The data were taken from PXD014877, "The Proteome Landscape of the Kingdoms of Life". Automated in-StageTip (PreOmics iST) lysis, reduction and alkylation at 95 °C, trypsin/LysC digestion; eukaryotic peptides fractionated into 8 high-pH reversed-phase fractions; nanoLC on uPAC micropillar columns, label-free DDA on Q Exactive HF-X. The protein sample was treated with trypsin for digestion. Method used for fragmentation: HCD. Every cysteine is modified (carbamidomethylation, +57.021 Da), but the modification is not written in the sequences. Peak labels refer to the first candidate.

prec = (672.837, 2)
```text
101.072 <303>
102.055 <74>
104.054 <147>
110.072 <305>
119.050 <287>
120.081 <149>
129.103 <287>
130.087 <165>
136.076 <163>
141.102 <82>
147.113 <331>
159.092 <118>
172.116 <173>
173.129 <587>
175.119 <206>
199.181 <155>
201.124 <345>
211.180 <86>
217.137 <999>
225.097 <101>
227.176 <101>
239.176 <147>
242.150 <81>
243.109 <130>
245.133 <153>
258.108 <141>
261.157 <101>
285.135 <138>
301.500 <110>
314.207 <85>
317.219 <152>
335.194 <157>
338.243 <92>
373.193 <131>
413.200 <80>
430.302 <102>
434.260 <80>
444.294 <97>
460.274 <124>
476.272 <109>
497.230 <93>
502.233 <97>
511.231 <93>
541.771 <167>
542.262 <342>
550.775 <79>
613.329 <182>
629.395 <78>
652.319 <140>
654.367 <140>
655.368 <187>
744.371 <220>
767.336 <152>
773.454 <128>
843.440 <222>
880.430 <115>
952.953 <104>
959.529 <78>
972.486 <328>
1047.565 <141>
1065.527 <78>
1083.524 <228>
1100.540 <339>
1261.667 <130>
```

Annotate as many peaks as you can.
147.113 (y1+), 476.272 (y4+), 613.329 (y5+), 744.371 (y6+), 843.440 (y7+), 972.486 (y8+), 1100.540 (y9+), 550.775 (y9++), 245.133 (b2+), 373.193 (b3+), 502.233 (b4+), 129.103 (y1-H2O+), 130.087 (y1-NH3+), 1083.524 (y9-NH3+), 541.771 (y9-H2O++), 542.262 (y9-NH3++), 217.137 (a2+), 173.129 (internal-SL-CO), 201.124 (internal-SL), 225.097 (internal-HS), 242.150 (internal-IQ), 258.108 (internal-QE), 101.072 (immonium Q), 102.055 (immonium E), 104.054 (immonium M), 110.072 (immonium H)

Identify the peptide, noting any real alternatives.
{"MIQEVMHSLEK": "near certain, 99%"}

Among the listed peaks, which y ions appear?
y1, y4, y5, y6, y7, y8 and y9.

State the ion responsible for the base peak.
The peak at m/z 217.137 comes from a2+, that is, the first 2 residues (MI), charge 1+, minus CO.

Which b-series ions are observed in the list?
b2, b3 and b4.

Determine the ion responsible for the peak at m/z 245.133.
Assignment for m/z 245.133: b2+, i.e. the first 2 residues (MI), charge 1+.